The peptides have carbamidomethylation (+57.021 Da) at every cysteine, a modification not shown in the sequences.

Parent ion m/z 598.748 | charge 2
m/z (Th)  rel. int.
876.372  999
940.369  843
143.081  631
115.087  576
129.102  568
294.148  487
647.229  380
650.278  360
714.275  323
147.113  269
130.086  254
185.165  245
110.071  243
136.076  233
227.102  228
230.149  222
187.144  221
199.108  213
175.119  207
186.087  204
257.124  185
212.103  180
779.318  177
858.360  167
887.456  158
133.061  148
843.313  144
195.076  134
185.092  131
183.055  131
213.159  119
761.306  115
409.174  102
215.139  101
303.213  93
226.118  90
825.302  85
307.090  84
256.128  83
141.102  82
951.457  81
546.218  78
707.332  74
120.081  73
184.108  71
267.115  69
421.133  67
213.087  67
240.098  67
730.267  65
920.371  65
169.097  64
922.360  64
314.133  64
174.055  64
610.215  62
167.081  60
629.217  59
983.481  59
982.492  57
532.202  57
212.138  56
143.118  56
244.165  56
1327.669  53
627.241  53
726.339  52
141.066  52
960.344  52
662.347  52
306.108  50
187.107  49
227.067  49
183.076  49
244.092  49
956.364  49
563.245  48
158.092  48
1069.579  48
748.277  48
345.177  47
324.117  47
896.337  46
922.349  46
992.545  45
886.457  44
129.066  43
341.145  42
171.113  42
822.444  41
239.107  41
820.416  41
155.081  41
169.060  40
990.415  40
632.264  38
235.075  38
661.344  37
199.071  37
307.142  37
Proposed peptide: AANPESW[Dioxidation]DM[Oxidation]K
Certainty: fairly confident
Formula: C49H73N13O20S
Share of listed intensity explained: 54%
Bonds covered: 8 of 9
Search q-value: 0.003
Neutral mass: 1195.481 Da
Stretches of unproven order: none
Identified fragments: y1 at 147.113, y2 at 294.148, y3 at 409.174, y4 at 627.241, y5 at 714.275, y6 at 843.313, y7 at 940.369, b2 at 143.081, b3 at 257.124, y1-H2O at 129.102, y1-NH3 at 130.086, y2-CH4SO at 230.149, y3-CH4SO at 345.177, y4-CH4SO at 563.245, y4-NH3 at 610.215, y5-CH4SO at 650.278, y6-CH4SO at 779.318, y6-H2O at 825.302, y7-CH4SO at 876.372, y7-H2O at 922.360, y8-CH4SO at 990.415, b3-NH3 at 240.098, a2 at 115.087, int. PES at 314.133, int. NPE at 341.145, int. SW[Dioxidation]D at 421.133, int. PESW[Dioxidation] at 532.202, int. PESW[Dioxidation]D at 647.229

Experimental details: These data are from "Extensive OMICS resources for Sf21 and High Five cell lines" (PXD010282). The study's record names Spodoptera frugiperda and Trichoplusia ni. Sample details: strain: Sf21; material: cells; extract: tryptic peptides, high pH reversed-phase prefractionated; method: MaxQuant Andromeda peak list, HCD FTMS. Proteins were cut into peptides with trypsin. Fragments with a clear isotope pattern were recalculated as singly charged ions.